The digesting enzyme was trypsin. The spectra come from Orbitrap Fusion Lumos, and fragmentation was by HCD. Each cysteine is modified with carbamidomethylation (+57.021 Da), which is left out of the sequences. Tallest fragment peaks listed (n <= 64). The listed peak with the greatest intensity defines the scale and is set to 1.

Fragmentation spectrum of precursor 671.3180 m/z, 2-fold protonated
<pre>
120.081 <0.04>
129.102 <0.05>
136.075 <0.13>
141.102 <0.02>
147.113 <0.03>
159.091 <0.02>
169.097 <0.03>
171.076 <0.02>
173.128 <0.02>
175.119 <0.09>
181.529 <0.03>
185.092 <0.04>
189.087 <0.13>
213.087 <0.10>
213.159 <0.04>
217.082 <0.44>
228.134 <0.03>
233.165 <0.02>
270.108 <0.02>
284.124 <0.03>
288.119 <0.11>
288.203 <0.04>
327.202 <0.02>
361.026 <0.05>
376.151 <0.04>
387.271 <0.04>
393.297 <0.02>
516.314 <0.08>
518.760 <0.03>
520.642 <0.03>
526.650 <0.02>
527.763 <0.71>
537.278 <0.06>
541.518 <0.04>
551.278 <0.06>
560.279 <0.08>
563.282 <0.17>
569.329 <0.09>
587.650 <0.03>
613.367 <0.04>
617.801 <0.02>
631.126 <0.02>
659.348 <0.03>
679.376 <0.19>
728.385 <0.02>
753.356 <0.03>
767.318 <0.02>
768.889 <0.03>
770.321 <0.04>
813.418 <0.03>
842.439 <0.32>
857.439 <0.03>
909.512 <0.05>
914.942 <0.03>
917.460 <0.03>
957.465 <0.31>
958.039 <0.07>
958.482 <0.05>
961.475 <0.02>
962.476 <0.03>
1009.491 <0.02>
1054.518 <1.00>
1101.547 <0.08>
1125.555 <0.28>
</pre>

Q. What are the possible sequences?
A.
1) SEAPDYYEVIR: 0.99

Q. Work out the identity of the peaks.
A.
175.119 → y1
288.203 → y2
387.271 → y3
516.314 → y4
679.376 → y5
842.439 → y6
957.465 → y7
1054.518 → y8
527.763 → y8++
1125.555 → y9
563.282 → y9++
217.082 → b2
288.119 → b3
518.760 → y8-H2O++
270.108 → b3-H2O
189.087 → a2
141.102 → int AP-CO
169.097 → int AP
185.092 → int PD-CO
213.087 → int PD
213.159 → int VI
284.124 → int APD
376.151 → int PDY
767.318 → int PDYYEV
136.075 → Y immonium

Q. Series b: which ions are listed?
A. b2 and b3.